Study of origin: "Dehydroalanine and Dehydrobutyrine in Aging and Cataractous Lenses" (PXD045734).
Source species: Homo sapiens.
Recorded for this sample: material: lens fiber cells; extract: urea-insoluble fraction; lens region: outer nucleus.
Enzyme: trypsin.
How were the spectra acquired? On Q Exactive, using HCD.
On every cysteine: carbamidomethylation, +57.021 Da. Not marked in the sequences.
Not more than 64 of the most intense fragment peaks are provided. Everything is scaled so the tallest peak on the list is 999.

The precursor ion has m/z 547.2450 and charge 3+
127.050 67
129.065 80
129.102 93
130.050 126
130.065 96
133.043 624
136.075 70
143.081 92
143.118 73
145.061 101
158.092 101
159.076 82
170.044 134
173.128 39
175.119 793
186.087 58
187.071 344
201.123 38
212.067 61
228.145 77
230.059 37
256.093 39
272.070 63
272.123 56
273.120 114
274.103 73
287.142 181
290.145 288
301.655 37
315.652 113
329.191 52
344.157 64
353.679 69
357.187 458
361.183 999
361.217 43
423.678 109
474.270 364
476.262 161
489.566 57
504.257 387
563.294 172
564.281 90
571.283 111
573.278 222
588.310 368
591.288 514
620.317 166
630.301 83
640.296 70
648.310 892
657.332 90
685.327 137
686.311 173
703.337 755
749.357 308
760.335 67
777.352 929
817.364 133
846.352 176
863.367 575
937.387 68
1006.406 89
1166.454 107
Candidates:
- RAEFSGECS(fo)NLADR | 90%
Mods: formylation on S9 | Chemical formula: C65H102N22O26S | Monoisotopic mass: 1638.7056 Da | Mass error: +4.6 ppm | Share of listed intensity explained: 85% | Cleavages seen: 12 of 13 | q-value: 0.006 | From protein: Beta-crystallin B1 (CRYBB1, P53674) | Protein positions: 73-86 | Species: Homo sapiens | Neutral mass: 1638.713 Da | Order not fixed by the main ion series: R1-A2
What each peak is: y3 (361.183) | b7 (777.352) | b6 (648.310) | y1 (175.119) | y6 (703.337) | immonium C(cam) (133.043) | y7 (863.367) | b5 (591.288) | b3 (357.187) | b4 (504.257) | y5 (588.310) | y4 (474.270) | internal-GE (187.071) | a7 (749.357) | y2 (290.145) | b5-18 (573.278) | b5-18^2 (287.142) | y6-17 (686.311) | a5 (563.294) | a6 (620.317) | a4 (476.262) | y6-18 (685.327) | y2-17 (273.120) | b6-18^2 (315.652) | y5-17 (571.283) | y7-17^2 (423.678) | b10 (1166.454) | y1-17 (158.092) | internal-SG (145.061) | b6-18 (630.301) | internal-GE-28 (159.076) | b2 (228.145) | internal-SGE (274.103) | b8 (937.387) | internal-SG-18 (127.050) | y3-17 (344.157) | a3 (329.191) | internal-SGE-18 (256.093)